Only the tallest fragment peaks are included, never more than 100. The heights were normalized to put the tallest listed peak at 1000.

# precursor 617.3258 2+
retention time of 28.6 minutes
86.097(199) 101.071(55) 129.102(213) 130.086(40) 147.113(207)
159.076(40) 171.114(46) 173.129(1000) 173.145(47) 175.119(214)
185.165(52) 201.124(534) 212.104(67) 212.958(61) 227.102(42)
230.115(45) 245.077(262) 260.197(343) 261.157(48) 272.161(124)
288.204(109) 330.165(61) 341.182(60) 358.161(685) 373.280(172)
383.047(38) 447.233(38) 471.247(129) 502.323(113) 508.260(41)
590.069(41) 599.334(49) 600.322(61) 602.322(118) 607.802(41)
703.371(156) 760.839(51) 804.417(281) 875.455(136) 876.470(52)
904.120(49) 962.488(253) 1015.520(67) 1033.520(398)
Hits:
- TVASATTANEIR | 99%
Theoretical neutral mass: 1232.6361 Da
Matched intensity: 57%
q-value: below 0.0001
Protein's organism: Bos taurus
What each peak is:
m/z 175.119: y1 +R
m/z 288.204: y2 +I
m/z 602.322: y5 +ANE
m/z 804.417: y7 +TT
m/z 875.455: y8 +A
m/z 962.488: y9 +S
m/z 1033.520: y10 +A
m/z 201.124: b2 +TV
m/z 272.161: b3 +A
m/z 703.371: b8
m/z 1015.520: y10-H2O
m/z 508.260: y10-H2O++
m/z 341.182: b4-H2O
m/z 173.129: a2
m/z 159.076: internal AS
m/z 171.114: internal VA
m/z 212.104: internal ASA-H2O
m/z 230.115: internal ASA
m/z 86.097: L/I immonium

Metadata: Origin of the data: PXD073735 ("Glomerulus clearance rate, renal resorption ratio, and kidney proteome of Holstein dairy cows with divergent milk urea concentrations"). Origin (species): Bos taurus. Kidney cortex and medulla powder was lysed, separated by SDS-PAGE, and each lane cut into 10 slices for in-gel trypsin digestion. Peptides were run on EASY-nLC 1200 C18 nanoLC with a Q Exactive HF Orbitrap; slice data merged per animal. The sample: strain: German Holstein; material: kidney cortex and medulla; medium: total mixed ration, 15% crude protein. Proteolytic enzyme: trypsin. Mass spectrometer used: Q Exactive HF.